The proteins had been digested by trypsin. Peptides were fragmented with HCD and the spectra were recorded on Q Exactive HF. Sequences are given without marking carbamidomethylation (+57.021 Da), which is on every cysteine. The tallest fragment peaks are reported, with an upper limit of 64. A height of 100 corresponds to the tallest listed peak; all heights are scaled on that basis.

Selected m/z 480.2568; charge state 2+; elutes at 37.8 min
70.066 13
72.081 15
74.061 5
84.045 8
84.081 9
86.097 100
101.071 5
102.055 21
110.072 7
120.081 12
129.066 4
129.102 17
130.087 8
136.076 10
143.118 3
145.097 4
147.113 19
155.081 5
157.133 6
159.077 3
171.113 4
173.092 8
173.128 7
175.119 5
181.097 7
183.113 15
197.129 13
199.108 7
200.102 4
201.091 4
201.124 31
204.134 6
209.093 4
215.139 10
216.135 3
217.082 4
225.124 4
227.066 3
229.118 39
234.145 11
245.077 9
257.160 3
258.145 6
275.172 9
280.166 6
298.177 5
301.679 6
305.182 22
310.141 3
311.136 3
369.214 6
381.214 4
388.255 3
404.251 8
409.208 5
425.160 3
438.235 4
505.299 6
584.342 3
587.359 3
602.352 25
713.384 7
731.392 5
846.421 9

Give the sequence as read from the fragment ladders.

Neutral mass 958.499 Da (precursor m/z 480.2568, 2+).

The y ions, taken from the C-terminus, build up from water plus a proton (19.018):
y1 147.113: +128.095 = K
y2 234.145: +87.032 = S
y3 305.182: +71.037 = A
y4 404.251: +99.069 = V
y5 505.299: +101.048 = T
y6 602.352: +97.053 = P
y7 731.392: +129.040 = E
y8 846.421: +115.029 = D
How far from the last y ion to MH+? 113.09 = L/I

Sequence matched: LDEPTVASK (theoretical mass 958.497 Da). Note that the steps do not separate L from I.

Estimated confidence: high, 99%
Peak assignments:
immonium P: 70.066
immonium V: 72.081
immonium T: 74.061
immonium E-H2O: 84.045
immonium K-NH3: 84.081
immonium L/I: 86.097
immonium E: 102.055
y1-H2O: 129.102
y1-NH3: 130.087
internal VA-CO: 143.118
y1: 147.113
internal AS: 159.077
internal VA: 171.113
internal PT-H2O: 181.097
internal PT: 199.108
a2: 201.124
y2-H2O: 216.135
internal DE-CO: 217.082
internal DE-H2O: 227.066
b2: 229.118
y2: 234.145
internal DE: 245.077
internal VAS: 258.145
internal PTV-H2O: 280.166
internal PTV: 298.177
y6 2+: 301.679
y3: 305.182
internal PTVA: 369.214
y4: 404.251
y5: 505.299
y6-H2O: 584.342
y6: 602.352
y7-H2O: 713.384
y7: 731.392
y8: 846.421